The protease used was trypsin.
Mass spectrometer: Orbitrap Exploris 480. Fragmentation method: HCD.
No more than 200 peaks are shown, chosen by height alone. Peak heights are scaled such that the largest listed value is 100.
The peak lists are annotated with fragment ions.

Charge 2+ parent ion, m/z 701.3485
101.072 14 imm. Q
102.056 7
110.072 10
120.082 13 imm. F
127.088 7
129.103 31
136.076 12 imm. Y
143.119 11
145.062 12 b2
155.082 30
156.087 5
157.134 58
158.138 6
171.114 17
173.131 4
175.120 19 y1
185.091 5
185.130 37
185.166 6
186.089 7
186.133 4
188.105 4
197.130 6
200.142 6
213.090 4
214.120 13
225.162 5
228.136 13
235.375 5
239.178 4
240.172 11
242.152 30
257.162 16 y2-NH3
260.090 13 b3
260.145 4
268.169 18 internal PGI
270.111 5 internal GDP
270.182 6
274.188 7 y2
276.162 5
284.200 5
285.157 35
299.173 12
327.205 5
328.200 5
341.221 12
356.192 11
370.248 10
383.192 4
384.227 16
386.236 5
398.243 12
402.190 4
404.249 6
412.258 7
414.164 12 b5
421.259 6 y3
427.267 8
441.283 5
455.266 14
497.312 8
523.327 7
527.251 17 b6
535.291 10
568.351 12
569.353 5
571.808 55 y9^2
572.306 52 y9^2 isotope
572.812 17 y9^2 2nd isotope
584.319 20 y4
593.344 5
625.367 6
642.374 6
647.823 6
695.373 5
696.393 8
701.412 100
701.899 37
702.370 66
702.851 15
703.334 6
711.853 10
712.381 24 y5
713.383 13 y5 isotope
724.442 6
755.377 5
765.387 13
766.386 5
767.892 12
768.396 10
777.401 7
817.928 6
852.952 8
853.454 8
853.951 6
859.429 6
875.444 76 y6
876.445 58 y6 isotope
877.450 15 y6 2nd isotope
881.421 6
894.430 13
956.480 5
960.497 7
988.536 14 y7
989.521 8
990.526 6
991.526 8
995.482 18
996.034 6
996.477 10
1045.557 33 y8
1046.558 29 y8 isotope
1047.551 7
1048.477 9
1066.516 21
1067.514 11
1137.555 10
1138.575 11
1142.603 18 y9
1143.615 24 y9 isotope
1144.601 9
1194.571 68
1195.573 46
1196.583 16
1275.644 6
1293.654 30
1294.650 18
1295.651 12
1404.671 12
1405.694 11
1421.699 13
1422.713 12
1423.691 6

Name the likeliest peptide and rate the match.
1. SGDPGIYQYFVR, probability 0.99
Probable co-eluting peptide: LAGGVAVIQVGAATETEMKEK (3+), giving 185.130 b2; 242.152 b3; 299.173 b4; 398.243 b5; 535.291 y4; 568.351 b7; 765.387 y6; 894.430 y7; 995.482 y8; 1066.516 y9; 1137.555 y10; 1194.571 y11; 1293.654 y12; 1421.699 y13